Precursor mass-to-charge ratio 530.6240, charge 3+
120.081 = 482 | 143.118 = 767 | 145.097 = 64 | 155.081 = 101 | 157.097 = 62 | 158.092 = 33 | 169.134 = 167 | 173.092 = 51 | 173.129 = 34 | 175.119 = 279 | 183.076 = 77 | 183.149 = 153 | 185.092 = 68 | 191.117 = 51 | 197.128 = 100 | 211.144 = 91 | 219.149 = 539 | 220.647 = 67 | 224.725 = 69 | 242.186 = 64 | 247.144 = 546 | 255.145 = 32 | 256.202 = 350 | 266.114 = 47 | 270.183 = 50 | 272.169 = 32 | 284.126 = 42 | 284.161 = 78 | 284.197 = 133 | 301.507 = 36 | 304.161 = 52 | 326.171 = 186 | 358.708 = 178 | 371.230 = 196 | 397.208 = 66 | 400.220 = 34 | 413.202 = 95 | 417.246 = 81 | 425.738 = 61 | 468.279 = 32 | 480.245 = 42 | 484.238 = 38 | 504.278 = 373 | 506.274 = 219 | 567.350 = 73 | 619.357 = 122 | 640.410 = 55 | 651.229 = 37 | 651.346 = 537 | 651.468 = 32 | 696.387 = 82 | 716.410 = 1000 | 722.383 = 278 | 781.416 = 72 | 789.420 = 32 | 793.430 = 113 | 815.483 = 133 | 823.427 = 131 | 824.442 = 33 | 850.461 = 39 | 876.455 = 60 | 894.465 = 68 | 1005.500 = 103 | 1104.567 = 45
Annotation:
ion	m/z
y_1 +R	175.119
y_2 +E	304.161
y_3 +L	417.246
y_4 +S	504.278
y_5 +F	651.346
y_6 +A	722.383
y_7 +T	823.427
y_8 +A	894.465
b_2 +[+57.0215]-IL	284.197
b_3 +S	371.230
b_4 +P	468.279
b_5 +V	567.350
b_6 +E	696.387
y_1-NH3	158.092
y_3-NH3	400.220
y_8-H2O	876.455
y_9-H2O	1005.500
y_10-H2O	1104.567
b_8-H2O	850.461
a_1	143.118
a_2	256.202
internal AT-CO	145.097
internal AT-H2O	155.081
internal SP-CO	157.097
internal PV-CO	169.134
internal AT	173.092
internal SP	185.092
internal PV	197.128
internal SPV	284.161
internal PVE	326.171
internal PVEA	397.208
internal SPVE	413.202
F immonium	120.081
Proposed sequence: [+57.0215]-ILSPVEATAFSLER
Reliability: 70%
Other possibilities: other 30%
Measured neutral mass: 1588.850 Da

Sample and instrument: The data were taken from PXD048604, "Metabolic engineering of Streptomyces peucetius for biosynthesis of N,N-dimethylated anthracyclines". Biological source: Streptomyces peucetius subsp. caesius. The proteins were cleaved with trypsin. The instrument was Q Exactive HF, and the fragmentation method was HCD.